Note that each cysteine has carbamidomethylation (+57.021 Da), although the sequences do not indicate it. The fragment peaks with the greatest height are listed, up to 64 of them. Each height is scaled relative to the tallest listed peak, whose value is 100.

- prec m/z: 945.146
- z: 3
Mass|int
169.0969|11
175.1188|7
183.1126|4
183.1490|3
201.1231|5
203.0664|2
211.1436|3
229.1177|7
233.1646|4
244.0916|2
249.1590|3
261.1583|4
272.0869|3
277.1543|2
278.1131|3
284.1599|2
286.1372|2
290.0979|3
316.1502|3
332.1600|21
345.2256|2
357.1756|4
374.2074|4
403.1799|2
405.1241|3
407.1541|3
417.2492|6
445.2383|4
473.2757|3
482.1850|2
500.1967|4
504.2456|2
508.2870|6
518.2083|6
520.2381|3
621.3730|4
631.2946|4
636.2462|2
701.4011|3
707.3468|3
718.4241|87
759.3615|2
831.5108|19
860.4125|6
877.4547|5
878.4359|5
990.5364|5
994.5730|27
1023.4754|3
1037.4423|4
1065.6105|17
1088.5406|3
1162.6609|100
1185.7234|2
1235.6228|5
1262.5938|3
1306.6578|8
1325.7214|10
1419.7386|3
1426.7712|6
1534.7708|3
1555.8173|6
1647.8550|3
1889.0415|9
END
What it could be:
1. LDSSDIYNELKETYPAYLPLYVAR, probability 0.99
Modifications: none | Monoisotopic mass: 2832.4222 Da | Share of listed intensity explained: 80% | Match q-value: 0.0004 | Order not fixed by the main ion series: L1-D2, Y7-E9, L10-K11, V22-A23
Peaks accounted for: 169.10 internal PA, 175.12 y1, 183.15 internal LP-CO, 201.12 a2, 203.07 internal DS, 211.14 internal LP, 229.12 b2, 244.09 internal NE, 249.16 internal IY-CO, 272.09 internal DSS-H2O, 277.15 internal IY, 278.11 internal YN, 290.10 internal DSS, 316.15 b3, 332.16 internal YPA, 345.23 y3, 357.18 internal NEL, 374.21 internal YLP, 403.18 b4, 405.12 internal DSSD, 407.15 internal YNE, 473.28 internal PLYV, 500.20 b5-H2O, 508.29 y4, 518.21 b5, 520.24 internal IYNE, 621.37 y5, 631.29 b6, 701.40 y6-NH3, 718.42 y6, 831.51 y7, 994.57 y8, 1037.44 b9, 1065.61 y9, 1162.66 y10, 1325.72 y11, 1426.77 y12, 1555.82 y13

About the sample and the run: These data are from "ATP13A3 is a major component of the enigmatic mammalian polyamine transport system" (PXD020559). Derived from Cricetulus griseus. The study asks why mutant Chinese hamster ovary cells (CHO-MG) take up less polyamine and resist the polyamine synthesis inhibitor MGBG. Label-free membrane proteomics compared four biological replicates each of wild-type CHO and CHO-MG cells, alongside genome sequencing and knockdown or complementation of ATP13A3. Recorded for this sample: strain: CHO cells; material: cells; extract: membrane fraction. The proteins had been digested by trypsin. Data were collected on Q Exactive HF. The peak lists were processed by MaxQuant, which moves fragments of known charge to their 1+ m/z.